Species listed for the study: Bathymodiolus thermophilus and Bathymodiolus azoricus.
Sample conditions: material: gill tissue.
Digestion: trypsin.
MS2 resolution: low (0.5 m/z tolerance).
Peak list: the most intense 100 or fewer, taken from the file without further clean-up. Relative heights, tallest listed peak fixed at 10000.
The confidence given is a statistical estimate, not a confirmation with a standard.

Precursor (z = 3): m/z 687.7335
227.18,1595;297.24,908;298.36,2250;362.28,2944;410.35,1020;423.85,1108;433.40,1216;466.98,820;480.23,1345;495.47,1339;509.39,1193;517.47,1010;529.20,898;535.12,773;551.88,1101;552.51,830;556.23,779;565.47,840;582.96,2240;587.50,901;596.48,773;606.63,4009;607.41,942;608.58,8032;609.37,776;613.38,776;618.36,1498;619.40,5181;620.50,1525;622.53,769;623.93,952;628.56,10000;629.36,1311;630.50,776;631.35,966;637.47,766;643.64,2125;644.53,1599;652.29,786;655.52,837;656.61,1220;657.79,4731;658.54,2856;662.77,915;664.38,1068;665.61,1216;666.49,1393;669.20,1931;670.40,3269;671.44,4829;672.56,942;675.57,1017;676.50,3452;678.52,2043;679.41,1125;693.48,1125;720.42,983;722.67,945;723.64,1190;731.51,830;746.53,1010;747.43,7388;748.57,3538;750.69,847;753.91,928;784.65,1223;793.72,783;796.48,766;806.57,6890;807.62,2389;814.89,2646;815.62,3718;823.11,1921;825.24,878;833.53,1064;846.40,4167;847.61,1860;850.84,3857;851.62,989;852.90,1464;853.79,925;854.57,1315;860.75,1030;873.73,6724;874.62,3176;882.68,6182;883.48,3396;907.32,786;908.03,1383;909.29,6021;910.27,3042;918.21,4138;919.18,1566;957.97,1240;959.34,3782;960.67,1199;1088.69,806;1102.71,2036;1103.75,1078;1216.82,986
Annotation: b2 = 227.18, y3 = 362.28, y7++ = 423.85, y4 = 433.40, b11++ = 551.88, b6 = 565.47, b12++ = 608.58, y5 = 619.40, y5 M+1 = 620.50, y11++ = 628.56, b13++ = 657.79, b7 = 693.48, y6 = 747.43, y6 M+1 = 748.57, y14++ = 784.65, b8 = 806.57, b8 M+1 = 807.62, y7 = 846.40, b16++ = 850.84, y16++ = 882.68, y17++ = 918.21, b11 = 1102.71, b11 M+1 = 1103.75
Sequence: ILAPVAQIPAQLVQWANTK
P(correct): 0.99
Not ruled out: none
Molecular formula: C96H157N25O25
Calculated monoisotopic mass: 2060.1782 Da
Precursor mass error: +0.2 ppm
Bonds covered: 12 of 18
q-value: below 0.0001
Order taken from the database: P4-V5, P9-Q11, N17-K19